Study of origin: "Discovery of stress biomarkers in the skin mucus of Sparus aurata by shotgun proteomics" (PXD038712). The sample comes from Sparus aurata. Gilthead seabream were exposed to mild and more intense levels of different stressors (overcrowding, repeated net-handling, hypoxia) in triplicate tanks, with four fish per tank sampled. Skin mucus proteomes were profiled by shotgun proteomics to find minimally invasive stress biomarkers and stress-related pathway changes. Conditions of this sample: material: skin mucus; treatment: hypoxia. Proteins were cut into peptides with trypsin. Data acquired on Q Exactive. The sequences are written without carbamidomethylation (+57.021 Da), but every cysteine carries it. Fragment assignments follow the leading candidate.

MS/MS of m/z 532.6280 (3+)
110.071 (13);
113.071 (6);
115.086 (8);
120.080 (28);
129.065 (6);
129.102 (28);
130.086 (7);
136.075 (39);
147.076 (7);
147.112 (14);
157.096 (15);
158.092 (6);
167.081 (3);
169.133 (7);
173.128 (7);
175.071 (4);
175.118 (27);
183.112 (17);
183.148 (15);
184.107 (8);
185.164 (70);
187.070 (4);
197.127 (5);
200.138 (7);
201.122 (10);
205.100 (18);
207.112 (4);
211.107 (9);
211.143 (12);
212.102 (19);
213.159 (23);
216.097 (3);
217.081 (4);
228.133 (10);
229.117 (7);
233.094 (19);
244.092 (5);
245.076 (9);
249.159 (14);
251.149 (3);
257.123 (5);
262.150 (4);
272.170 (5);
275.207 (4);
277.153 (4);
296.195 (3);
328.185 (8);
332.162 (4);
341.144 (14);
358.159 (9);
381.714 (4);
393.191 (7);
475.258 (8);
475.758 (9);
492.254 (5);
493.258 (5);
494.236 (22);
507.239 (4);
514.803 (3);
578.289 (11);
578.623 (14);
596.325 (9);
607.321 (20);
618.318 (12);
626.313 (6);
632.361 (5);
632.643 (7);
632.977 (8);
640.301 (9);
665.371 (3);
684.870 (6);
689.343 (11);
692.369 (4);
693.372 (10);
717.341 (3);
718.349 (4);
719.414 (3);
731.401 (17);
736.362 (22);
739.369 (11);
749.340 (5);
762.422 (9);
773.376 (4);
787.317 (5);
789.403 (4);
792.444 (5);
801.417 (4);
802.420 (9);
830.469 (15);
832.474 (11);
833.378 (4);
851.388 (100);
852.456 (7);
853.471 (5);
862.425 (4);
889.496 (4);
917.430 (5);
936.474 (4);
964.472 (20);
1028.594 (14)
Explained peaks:
147.112 y1
275.207 y2
632.361 y5
832.474 y7
1028.594 y9
514.803 y9²⁺
684.870 y12²⁺
228.133 b2
129.102 y1-H2O
130.086 y1-NH3
211.107 b2-NH3
200.138 a2
Assignment: LNPNEPVSLDELKK (prob. 0.90)
Molecular formula: C70H118N18O24; Monoisotopic mass: 1594.8566 Da; Precursor mass error: +3.5 ppm; Bonds covered: 6 of 13; Organism: Sparus aurata; Neutral mass: 1594.862 Da